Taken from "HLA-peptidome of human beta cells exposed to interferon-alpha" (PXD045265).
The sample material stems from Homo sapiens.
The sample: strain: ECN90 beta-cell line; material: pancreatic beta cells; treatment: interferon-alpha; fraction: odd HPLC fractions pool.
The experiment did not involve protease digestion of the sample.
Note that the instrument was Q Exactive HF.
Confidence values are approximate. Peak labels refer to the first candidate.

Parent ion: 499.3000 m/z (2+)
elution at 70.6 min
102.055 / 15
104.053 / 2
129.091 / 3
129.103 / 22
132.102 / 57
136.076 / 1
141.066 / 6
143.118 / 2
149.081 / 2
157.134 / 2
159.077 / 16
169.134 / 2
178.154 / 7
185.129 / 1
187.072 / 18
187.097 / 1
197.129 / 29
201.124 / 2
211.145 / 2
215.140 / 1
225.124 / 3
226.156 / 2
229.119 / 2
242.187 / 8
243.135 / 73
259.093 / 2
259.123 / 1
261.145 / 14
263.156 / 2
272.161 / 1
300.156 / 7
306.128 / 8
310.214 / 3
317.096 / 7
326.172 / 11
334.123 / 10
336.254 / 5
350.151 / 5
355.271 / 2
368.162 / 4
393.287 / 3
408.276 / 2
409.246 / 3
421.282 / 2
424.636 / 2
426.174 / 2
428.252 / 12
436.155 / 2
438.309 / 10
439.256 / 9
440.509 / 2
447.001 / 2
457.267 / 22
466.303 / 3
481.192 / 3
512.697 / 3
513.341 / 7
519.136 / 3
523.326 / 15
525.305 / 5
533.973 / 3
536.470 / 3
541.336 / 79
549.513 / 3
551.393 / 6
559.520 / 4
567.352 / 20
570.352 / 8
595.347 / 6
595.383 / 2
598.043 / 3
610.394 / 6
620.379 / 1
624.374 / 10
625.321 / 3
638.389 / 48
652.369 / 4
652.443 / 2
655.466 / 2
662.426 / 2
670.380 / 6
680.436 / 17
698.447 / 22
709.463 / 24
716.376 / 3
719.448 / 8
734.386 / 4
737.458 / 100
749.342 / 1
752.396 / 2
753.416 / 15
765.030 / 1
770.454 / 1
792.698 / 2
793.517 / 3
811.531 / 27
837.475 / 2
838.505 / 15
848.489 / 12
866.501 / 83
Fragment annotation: y1+ +I = 132.102; y2+ +E = 261.145; y4+ +PV = 457.267; y5+ +L = 570.352; y6+ +K = 698.447; y7+ +I = 811.531; b2+ +GE = 187.072; b3+ +I = 300.156; b4+ +K = 428.252; b5+ +L = 541.336; b6+ +P = 638.389; b7+ +V = 737.458; b8+ +E = 866.501; y2-H2O+ = 243.135; y4-H2O+ = 439.256; y6-H2O+ = 680.436; y7-H2O+ = 793.517; b5-H2O+ = 523.326; b6-H2O+ = 620.379; b7-H2O+ = 719.448; b8-H2O+ = 848.489; a2+ = 159.077; a3+ = 272.161; a5+ = 513.341; a6+ = 610.394; a7+ = 709.463; a8+ = 838.505; int PV-CO = 169.134; int PV = 197.129; int VE-CO = 201.124; int LP = 211.145; int VE = 229.119; int IK = 242.187; int LPV = 310.214; int PVE = 326.172; int IKL = 355.271; int KLPV = 438.309; immonium E = 102.055
Suggested sequence: GEIKLPVEI
Match probability: 99%
Mods: none | Elemental formula: C46H80N10O14 | Calculated monoisotopic mass: 996.5855 Da | Mass error: -0.1 ppm | Intensity explained: 76% | Bond coverage: 7 of 8 | Protein: Kinesin heavy chain isoform 5A (KIF5A, Q12840) | Location: 568-576 | Stretches of unproven order: G1-E2